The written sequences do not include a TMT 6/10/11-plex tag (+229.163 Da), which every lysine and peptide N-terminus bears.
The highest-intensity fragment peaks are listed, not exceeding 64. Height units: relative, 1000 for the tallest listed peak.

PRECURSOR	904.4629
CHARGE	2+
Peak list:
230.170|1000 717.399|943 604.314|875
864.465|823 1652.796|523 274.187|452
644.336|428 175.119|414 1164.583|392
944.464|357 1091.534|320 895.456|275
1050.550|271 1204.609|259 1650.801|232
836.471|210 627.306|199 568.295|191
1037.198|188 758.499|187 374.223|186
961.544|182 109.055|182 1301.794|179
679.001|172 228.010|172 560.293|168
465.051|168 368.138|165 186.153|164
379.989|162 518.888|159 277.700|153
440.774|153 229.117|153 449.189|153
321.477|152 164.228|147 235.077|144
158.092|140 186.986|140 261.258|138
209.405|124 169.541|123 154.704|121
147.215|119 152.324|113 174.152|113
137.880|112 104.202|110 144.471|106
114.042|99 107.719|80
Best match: GSTELFWNPSGEVR
Chance of being right: 0.99
Competing matches: -
Chemical formula: C78[13C]4H123N20[15N]O25
Monoisotopic mass: 1806.9104 Da
Share of listed intensity explained: 58%
Bond coverage: 8 of 13
Peak assignments:
- 230.170: intact tag
- 717.399: b5
- 604.314: b4
- 864.465: b6
- 274.187: y2
- 644.336: y6
- 175.119: y1
- 1164.583: b8
- 944.464: y8
- 1091.534: y9
- 895.456: precursor-H2O(2+)
- 1050.550: b7
- 1204.609: y10
- 836.471: a6
- 627.306: y6-NH3
- 374.223: b2
- 229.117: internal EV
- 158.092: y1-NH3

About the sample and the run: The sample is from Canis lupus familiaris. The sample: strain: MDCK-II. Proteolytic enzyme: trypsin. The instrument was Orbitrap Fusion Lumos.